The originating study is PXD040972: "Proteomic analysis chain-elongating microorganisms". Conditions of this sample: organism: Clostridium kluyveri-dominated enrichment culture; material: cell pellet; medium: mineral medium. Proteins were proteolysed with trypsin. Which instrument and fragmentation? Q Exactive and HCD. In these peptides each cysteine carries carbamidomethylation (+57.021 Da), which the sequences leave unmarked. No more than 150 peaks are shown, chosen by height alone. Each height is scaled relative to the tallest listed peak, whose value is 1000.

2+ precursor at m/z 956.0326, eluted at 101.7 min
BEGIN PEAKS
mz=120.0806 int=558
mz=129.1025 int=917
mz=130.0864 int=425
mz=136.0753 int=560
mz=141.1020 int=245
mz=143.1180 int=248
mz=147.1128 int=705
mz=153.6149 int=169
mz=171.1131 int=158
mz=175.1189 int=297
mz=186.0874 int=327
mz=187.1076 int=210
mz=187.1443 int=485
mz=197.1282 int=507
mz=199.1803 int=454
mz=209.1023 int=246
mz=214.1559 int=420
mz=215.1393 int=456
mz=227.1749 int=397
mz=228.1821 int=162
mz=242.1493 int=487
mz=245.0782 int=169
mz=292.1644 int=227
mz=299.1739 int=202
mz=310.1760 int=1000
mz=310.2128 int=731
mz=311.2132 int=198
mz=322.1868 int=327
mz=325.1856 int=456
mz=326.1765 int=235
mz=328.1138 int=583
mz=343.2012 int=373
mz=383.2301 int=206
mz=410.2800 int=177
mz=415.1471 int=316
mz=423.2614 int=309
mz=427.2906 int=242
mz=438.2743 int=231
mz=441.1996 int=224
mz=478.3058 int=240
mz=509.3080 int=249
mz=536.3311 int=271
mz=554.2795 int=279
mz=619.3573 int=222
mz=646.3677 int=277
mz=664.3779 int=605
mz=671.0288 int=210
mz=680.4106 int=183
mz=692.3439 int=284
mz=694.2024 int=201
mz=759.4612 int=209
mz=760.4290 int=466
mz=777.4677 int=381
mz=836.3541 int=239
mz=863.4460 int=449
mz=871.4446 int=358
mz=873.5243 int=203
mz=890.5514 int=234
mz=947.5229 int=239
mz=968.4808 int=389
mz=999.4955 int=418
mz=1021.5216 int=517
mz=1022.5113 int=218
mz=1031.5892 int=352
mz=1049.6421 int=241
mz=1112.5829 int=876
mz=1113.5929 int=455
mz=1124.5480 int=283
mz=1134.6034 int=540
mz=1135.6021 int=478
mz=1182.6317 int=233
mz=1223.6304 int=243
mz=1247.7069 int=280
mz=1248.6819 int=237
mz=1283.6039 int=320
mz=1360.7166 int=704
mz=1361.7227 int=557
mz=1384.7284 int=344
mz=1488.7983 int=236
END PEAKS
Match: QITIAHIIASPDDIIYK, 99%
Molecular formula: C88H143N21O26; Calculated monoisotopic mass: 1910.0513 Da; Error: -0.3 ppm; Cleavages seen: 10 of 16; Observed mass: 1910.051 Da
Fragment ions: 129.1025 y1-H2O, 130.0864 y1-NH3, 136.0753 imm. Y, 147.1128 y1, 187.1443 internal IT-CO, 197.1282 internal IT-H2O, 199.1803 internal II-CO, 209.1023 internal AH, 214.1559 a2, 215.1393 internal IT, 227.1749 internal II, 242.1493 b2, 292.1644 y2-H2O, 310.1760 y2, 322.1868 internal IAH, 325.1856 b3-H2O, 326.1765 b3-NH3, 328.1138 internal PDD, 343.2012 b3, 415.1471 internal SPDD, 423.2614 y3, 438.2743 b4-H2O, 441.1996 internal PDDI, 509.3080 b5-H2O, 554.2795 internal PDDII, 646.3677 b6-H2O, 664.3779 b6, 759.4612 b7-H2O, 760.4290 b7-NH3, 777.4677 b7, 863.4460 y7, 873.5243 b8-NH3, 890.5514 b8, 947.5229 parent-NH3++, 1021.5216 y9, 1031.5892 b10-NH3, 1134.6034 y10, 1135.6021 y10 13C, 1247.7069 y11, 1384.7284 y12, 1488.7983 b14